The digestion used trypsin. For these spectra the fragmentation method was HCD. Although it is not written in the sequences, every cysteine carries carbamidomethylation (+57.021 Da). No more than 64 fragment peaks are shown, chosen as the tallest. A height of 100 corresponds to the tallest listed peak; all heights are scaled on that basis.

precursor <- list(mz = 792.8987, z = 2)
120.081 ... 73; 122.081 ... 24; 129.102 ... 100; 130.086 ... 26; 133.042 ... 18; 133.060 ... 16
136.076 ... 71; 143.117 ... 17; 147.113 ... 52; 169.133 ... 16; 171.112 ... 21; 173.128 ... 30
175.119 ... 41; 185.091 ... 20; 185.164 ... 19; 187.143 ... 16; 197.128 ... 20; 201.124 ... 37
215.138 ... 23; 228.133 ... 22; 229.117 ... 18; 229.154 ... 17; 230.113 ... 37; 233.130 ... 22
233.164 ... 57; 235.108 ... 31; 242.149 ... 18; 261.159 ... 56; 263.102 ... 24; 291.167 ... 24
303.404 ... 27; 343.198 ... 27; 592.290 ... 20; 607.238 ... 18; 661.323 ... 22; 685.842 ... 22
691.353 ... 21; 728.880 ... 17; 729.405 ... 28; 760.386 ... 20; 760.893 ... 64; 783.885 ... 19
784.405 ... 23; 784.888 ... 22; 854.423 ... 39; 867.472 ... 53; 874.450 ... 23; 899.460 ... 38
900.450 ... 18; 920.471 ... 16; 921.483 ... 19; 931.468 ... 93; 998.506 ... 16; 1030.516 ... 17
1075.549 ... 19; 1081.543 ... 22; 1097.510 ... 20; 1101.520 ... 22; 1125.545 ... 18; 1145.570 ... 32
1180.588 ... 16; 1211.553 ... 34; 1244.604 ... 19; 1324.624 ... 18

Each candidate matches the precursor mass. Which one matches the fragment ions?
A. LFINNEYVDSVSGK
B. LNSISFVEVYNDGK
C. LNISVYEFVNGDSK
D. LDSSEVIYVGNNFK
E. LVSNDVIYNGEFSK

Selected: A, LFINNEYVDSVSGK. Matched ions (b and y): 9 for A, 2 for B, 2 for C, 2 for D and 2 for E.

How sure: near certain
Marked peaks: 120.081 imm. F; 129.102 y_1-H2O; 130.086 y_1-NH3; 136.076 imm. Y; 147.113 y_1; 233.164 a_2; 261.159 b_2; 291.167 y_3; 592.290 y_6; 691.353 y_7; 783.885 p-H2O++; 854.423 y_8; 1097.510 y_10; 1211.553 y_11; 1324.624 y_12